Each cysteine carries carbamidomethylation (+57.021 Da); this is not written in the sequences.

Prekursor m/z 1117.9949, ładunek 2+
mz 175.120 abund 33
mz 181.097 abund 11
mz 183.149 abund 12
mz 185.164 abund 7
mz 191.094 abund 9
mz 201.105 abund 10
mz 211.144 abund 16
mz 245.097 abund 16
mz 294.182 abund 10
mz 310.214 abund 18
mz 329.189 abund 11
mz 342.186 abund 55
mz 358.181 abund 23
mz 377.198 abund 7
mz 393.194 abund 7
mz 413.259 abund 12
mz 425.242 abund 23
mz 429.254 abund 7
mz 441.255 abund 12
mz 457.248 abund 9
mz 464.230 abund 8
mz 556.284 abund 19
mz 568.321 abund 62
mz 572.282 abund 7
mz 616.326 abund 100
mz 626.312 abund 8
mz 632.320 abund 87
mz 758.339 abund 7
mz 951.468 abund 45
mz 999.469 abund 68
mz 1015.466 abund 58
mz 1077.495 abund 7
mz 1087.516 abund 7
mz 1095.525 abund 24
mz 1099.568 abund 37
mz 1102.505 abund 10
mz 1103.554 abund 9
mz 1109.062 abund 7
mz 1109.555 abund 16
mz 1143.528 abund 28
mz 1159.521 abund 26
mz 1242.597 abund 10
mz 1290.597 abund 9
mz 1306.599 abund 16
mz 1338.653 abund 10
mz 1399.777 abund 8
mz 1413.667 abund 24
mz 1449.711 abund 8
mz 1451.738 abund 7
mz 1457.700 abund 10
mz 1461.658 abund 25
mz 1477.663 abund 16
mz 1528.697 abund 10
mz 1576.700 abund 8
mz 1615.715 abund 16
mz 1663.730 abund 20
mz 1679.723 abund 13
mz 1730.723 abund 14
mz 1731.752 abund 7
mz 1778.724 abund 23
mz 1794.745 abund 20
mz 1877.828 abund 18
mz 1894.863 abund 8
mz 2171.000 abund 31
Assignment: MPLVDSN(+0.98)GNFGSPGNDPAAAM(+15.99)R [95%]
Modifications: deamidation on N7 and oxidation on M21 | Calculated mass: 2233.9732 Da | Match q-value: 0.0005 | Protein match: DNA gyrase subunit A (gyrA2, A0ABY3Z2N0) | Position in protein: 121-142 | Protein's organism: Streptomyces rimosus | Precursor neutral mass: 2233.975 Da | Order not shown by the fragments: M1-L3, S6-N7, G8-N9, P13-D16, P17-A18, A20-M21
Fragment ions:
- 632.320: y6
- 568.321: y6-CH4SO
- 1015.466: y10
- 342.186: b3
- 951.468: y10-CH4SO
- 175.120: y1
- 1159.521: y12
- 1095.525: y12-CH4SO
- 425.242: internal PLVD
- 1794.745: y18
- 556.284: b5
- 310.214: internal PLV
- 1615.715: y17-CH4SO
- 1306.599: y13
- 1477.663: y15
- 1679.723: y17
- 413.259: a4
- 441.255: b4
- 201.105: a2
- 1242.597: y13-CH4SO
- 1102.505: y11
- 464.230: y4
- 393.194: y3
- 758.339: b7

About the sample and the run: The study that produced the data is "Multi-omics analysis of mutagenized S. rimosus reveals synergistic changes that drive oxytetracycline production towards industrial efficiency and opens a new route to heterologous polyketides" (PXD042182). The sample was obtained from Streptomyces rimosus subsp. rimosus. The sample: material: cells. Protein digestion was performed with trypsin. Instrument = Q Exactive HF. Processing: isotope clusters collapsed and converted to charge 1; other peaks left as measured.